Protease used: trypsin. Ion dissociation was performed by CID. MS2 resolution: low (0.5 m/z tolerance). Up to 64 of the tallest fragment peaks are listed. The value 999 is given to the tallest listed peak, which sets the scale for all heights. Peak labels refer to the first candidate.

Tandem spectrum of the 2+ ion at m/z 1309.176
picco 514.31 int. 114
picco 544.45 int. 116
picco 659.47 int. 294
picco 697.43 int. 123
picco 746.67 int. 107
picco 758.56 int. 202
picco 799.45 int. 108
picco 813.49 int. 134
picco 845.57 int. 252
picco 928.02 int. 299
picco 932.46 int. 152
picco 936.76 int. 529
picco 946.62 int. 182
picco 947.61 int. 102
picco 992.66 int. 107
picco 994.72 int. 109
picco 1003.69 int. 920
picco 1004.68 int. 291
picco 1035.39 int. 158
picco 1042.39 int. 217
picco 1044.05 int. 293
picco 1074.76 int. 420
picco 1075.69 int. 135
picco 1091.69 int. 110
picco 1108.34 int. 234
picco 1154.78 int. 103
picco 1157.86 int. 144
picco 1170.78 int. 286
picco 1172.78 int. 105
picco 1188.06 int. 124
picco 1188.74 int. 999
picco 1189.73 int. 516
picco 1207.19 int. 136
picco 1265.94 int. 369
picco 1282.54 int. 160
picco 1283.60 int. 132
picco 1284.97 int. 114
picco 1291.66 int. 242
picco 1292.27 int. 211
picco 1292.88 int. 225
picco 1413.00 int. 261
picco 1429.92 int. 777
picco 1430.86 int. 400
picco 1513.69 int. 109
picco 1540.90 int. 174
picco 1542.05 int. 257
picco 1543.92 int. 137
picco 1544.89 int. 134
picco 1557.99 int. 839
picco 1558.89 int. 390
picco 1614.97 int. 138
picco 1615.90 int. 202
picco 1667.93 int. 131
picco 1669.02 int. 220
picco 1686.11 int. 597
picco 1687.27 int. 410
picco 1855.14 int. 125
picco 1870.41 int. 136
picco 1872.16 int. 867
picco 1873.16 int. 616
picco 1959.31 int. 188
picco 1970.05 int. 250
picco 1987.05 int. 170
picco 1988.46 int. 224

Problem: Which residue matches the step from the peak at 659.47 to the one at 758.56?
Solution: A residue mass of 99.07, that of valine (V), matches the observed gap of 99.09.

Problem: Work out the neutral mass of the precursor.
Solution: Using (m/z − 1.00728) × 2, the mass is 2616.337 Da.

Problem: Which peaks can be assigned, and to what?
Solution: 1188.74 (y12 or b11), 1003.69 (y10), 1872.16 (y18), 1557.99 (y15), 1429.92 (y14), 1873.16 (y18 isotope), 1686.11 (y16), 936.76 (y18 2+), 1074.76 (y11), 1687.27 (y16 isotope), 1430.86 (y14 isotope), 1558.89 (y15 isotope), 659.47 (y6), 1004.68 (y10 isotope), 1170.78 (b11-H2O or y12-H2O), 845.57 (y8), 1108.34 (y21 2+), 1669.02 (y16-NH3), 758.56 (y7), 946.62 (y9), 1540.90 (y15-NH3), 1987.05 (y19), 932.46 (b9), 1157.86 (y22 2+), 1614.97 (b15), 1543.92 (b14), 1207.19 (y23 2+), 1075.69 (y11 isotope), 1544.89 (b14 isotope), 1855.14 (y18-NH3), 746.67 (b7), 1172.78 (b23 2+), 947.61 (y9 isotope)

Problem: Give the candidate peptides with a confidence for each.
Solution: GFVVEVDGEKQQLNAGTSVWAAGVR
Est. probability: 99%

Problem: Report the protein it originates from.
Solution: Type II NADH:quinone oxidoreductase (SAV0941, Q99VE0), residues 242 to 266.